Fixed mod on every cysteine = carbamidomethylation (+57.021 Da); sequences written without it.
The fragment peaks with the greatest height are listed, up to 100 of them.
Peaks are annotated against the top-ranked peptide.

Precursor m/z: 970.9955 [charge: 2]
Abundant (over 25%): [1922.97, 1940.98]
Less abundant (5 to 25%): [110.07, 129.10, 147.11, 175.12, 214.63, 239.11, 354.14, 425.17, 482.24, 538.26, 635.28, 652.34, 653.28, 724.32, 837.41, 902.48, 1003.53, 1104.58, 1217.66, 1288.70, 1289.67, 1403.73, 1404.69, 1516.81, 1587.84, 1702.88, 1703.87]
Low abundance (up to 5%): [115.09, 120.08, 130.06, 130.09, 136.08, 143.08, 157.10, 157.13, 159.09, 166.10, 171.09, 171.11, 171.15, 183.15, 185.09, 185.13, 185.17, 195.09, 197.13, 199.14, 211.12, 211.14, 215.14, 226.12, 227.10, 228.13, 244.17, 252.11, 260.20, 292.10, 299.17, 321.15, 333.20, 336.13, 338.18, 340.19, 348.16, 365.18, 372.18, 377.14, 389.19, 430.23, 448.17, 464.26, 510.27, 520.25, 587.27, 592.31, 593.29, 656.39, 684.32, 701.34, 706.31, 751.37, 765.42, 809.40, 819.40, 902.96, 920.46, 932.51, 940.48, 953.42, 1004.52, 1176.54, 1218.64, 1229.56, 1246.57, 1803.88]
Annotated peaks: 110.07 (H immonium), 136.08 (Y immonium), 157.13 (int(AL-28)), 171.11 (int(LG)), 175.12 (y1), 185.13 (int(AL)), 197.13 (int(IT-18)), 211.12 (a2), 215.14 (int(IT)), 228.13 (int(GIG)), 239.11 (b2), 321.15 (y2-17), 336.13 (b3-18), 338.18 (y2), 354.14 (b3), 425.17 (b4), 482.24 (y4), 510.27 (a5), 520.25 (b10^2), 538.26 (b5), 635.28 (b6-18), 652.34 (y6), 653.28 (b6), 706.31 (b7-18), 724.32 (b7), 765.42 (y7), 819.40 (b8-18), 837.41 (b8), 902.48 (y8), 920.46 (b9-18), 1003.53 (y9), 1104.58 (y10), 1217.66 (y11), 1288.70 (y12), 1403.73 (y13), 1516.81 (y14), 1587.84 (y15), 1702.88 (y16), 1940.98 (p)
Putative IDs:
#1 HTDALDAITTHLGIGSYR (firm, 99%)
Modifications: none; Calculated mass: 1939.9752 Da; Share of listed intensity explained: 63%; Backbone bonds with an ion: 14 of 17; Protein's organism: Brachypodium distachyon

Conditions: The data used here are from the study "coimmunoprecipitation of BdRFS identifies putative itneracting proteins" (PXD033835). Organism of origin: Brachypodium distachyon. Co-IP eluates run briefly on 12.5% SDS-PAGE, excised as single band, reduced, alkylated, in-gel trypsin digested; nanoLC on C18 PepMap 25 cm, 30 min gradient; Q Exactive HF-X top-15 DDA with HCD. Conditions of this sample: material: leaf; health: healthy; extract: co-immunoprecipitation eluate, in-gel trypsin digest. The proteins had been digested by trypsin. The software merged each recognised isotope cluster into one peak at charge 1.